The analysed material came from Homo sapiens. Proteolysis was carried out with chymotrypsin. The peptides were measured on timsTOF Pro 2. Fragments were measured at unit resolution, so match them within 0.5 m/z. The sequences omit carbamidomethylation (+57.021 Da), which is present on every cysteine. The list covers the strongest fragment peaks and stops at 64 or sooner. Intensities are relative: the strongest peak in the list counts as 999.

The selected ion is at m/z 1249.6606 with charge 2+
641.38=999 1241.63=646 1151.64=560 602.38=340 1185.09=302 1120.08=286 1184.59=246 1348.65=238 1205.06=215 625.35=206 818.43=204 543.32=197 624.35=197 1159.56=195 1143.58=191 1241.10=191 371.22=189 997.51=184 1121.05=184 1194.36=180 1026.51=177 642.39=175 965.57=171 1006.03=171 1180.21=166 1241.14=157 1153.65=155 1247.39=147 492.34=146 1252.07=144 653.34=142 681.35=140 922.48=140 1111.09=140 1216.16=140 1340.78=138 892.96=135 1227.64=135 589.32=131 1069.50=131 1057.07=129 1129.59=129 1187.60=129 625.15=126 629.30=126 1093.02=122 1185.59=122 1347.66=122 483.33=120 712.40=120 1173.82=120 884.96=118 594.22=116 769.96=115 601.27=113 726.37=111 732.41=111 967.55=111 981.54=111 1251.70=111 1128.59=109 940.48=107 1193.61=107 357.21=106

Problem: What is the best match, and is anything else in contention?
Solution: IVNTNVPRASVPDGFLSELTQQL
ID confidence: almost certain
Other contenders: none in contention

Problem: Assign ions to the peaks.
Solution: 371.22 (y3-NH3); 602.38 (y5); 624.35 (b6-NH3); 641.38 (b6); 642.39 (b6 isotope); 818.43 (y7); 965.57 (b9); 1143.58 (y21++); 1151.64 (b11); 1241.63 (p-NH3++); 1347.66 (y12)

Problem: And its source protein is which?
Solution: Macrophage migration inhibitory factor (MIF, P14174), residues 5 to 27.

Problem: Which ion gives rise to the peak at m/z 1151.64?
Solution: At m/z 1151.64: b11, corresponding to the first 11 residues (IVNTNVPRASV), charge 1+.

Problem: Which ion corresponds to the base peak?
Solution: m/z: 641.38 | Ion: b6 | Description: the first 6 residues (IVNTNV), charge 1+